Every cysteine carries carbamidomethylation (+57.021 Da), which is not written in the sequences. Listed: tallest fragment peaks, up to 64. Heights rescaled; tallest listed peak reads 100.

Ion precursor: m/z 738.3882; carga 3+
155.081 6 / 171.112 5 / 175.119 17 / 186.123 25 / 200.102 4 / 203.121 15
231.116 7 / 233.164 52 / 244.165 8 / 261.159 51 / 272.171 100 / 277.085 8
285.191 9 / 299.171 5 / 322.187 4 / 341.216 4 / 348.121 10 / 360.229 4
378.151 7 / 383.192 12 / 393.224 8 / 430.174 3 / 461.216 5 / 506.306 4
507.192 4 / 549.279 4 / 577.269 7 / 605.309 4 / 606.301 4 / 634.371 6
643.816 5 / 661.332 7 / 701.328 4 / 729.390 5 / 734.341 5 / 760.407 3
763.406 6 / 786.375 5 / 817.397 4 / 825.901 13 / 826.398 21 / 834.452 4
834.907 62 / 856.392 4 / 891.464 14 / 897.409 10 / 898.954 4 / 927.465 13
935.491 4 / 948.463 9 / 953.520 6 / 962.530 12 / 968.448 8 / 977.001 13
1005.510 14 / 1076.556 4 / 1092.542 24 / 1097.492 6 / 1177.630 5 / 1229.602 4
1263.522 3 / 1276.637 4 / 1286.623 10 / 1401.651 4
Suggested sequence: FLVGKPGLDGHSNGAEQIAFR
Estimated confidence: 99%
Elemental formula: C99H153N29O29
Mass error: +1.7 ppm
Share of listed intensity explained: 59%
Backbone bonds with an ion: 18 of 20
From protein: Methylmalonyl-CoA mutase (SPO0368, Q5LXF8)
Species: Ruegeria pomeroyi
Order not fixed by the main ion series: F1-L2, G7-L8
Annotated peaks:
834.907 y(16)++
233.164 a(2)
261.159 b(2)
186.123 int(GK)
1092.542 y(10)
826.398 y(16)-NH3++
175.119 y(1)
1005.510 y(9)
891.464 y(8)
825.901 y(16)-H2O++
927.465 y(18)++
977.001 y(19)++
383.192 int(PGLD)
1286.623 y(12)
285.191 int(VGK)
393.224 y(3)
577.269 int(PGLDGH)
155.081 int(PG)
634.371 y(5)
763.406 y(6)
786.375 y(15)++
643.816 y(12)++
898.954 y(17)++
1229.602 y(11)
834.452 y(7)
606.301 y(11)-H2O++
1401.651 y(13)
360.229 b(3)
322.187 y(2)
701.328 y(13)++
506.306 y(4)
Looks chimeric with: LGTAATRPGQPTIGMVSLGCPK/3 at m/z 738.06, with b(2) 171.112, y(2) 244.165, y(4) 461.216, y(6) 661.332, y(9) 948.463, b(10) 953.520

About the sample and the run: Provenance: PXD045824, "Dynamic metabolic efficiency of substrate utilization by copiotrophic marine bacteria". Organisms in this study: Alteromonas macleodii and Ruegeria pomeroyi DSS-3. Sample details: strain: DSS-3; material: cells; medium: acetate. Cleavage enzyme: trypsin. Spectra were acquired on Orbitrap Fusion.